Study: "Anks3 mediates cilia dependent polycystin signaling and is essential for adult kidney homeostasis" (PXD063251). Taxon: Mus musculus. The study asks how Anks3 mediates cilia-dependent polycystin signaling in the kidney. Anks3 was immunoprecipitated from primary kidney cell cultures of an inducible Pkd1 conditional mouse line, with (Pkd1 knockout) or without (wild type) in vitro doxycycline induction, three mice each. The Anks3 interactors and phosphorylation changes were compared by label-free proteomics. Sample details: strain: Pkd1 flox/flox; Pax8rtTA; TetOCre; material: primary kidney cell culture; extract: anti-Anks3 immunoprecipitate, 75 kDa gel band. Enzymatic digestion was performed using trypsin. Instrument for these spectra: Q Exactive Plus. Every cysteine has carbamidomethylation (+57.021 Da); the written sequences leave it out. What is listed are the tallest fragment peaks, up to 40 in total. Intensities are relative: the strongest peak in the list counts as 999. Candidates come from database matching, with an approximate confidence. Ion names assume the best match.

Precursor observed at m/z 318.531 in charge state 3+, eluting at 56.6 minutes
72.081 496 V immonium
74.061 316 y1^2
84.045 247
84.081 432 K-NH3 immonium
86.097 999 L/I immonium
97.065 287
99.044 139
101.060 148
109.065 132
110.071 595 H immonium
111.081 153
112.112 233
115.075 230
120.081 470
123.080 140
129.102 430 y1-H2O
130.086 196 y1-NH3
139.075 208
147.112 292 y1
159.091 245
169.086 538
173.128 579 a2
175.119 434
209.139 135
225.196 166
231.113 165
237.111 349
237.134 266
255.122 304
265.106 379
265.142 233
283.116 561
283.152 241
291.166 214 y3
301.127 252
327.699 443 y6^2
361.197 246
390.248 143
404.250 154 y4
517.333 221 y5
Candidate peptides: {"TVVHLLSGK": "secure"}
Modifications: none | Molecular formula: C43H76N12O12 | Monoisotopic mass: 952.5706 Da | Matched intensity: 43% | Bonds covered: 5 of 8 | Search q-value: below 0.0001 | From protein: Treacle protein (Tcof1, O08784) | Position in protein: 145-153 | Residues whose order the peaks leave open: T1-V3, S7-G8